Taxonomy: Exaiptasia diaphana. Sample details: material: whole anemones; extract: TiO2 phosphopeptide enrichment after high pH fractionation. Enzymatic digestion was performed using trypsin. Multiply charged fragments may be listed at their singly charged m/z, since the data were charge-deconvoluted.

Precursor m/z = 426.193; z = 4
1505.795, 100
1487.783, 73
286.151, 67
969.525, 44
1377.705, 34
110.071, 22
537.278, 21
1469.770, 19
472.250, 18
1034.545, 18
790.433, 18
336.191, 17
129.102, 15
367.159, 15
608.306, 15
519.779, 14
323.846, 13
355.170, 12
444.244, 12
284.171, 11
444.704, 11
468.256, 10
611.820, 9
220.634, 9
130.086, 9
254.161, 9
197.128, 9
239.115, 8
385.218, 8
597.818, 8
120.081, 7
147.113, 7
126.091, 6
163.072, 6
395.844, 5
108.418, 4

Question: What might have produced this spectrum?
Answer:
1. RES[+79.9663]LS[+79.9663]PRPFSTHK | 0.99

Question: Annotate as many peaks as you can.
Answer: 110.071 imm(H), 120.081 imm(F), 129.102 y1-H2O, 130.086 y1-NH3, 147.113 y1, 284.171 y2, 286.151 b2, 323.846 y8+++, 355.170 b3-H3PO4, 385.218 y3, 444.704 b7-H3PO4++, 468.256 b4-H3PO4, 472.250 y4, 519.779 y9-H3PO4++, 969.525 y8